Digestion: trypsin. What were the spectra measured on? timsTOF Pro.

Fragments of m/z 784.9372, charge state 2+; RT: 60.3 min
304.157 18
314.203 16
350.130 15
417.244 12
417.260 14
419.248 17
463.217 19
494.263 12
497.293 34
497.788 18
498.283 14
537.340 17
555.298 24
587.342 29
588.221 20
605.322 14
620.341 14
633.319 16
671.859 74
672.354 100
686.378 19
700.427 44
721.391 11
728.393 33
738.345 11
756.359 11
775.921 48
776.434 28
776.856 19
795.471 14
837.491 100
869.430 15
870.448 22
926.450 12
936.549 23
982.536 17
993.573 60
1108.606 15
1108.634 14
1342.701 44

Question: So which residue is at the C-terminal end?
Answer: Arginine (R)

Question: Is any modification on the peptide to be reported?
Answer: Nope.

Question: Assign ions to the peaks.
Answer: {"y2": 304.16, "b3": 314.20, "SFD internal": 350.13, "y3": 417.24, "y7^2+": 419.25, "LSFD internal": 463.22, "y9^2+": 497.29, "y5": 587.34, "a6": 605.32, "b6": 633.32, "y12^2+": 671.86, "y6": 700.43, "y13^2+": 728.39, "precursor-18^2+": 775.92, "precursor-17^2+": 776.43, "y7": 837.49, "b8": 869.43, "y8": 936.55, "b9": 982.54, "y9": 993.57, "y10": 1108.61, "y12": 1342.70}

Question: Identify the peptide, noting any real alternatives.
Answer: LLSFDGVHLGIIER 99%

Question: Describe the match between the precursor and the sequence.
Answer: The calculated value is m/z 784.9434, and the resulting error is -7.9 ppm.